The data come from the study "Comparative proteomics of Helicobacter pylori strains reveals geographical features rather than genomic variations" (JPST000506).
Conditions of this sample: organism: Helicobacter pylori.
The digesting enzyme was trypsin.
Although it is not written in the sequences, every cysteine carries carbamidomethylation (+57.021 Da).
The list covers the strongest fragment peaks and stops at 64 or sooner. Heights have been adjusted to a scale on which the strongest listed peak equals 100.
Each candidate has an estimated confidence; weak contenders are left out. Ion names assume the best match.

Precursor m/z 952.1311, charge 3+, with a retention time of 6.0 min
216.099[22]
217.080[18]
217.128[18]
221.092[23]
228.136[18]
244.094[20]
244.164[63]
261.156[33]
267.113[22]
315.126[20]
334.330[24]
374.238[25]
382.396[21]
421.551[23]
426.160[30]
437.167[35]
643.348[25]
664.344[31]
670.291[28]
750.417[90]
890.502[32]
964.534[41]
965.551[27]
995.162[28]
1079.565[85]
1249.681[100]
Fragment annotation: y2 = 261.16, y3 = 374.24, y6 = 750.42, y8 = 964.53, y9 = 1079.57, y11 = 1249.68, internal DT = 217.08, internal YG = 221.09, internal NL = 228.14
Assignment: VGTM(ox)GNLSDM(ox)FTYGVGIDTLYNVINK
Certainty: tentative
Measured neutral mass: 2853.371 Da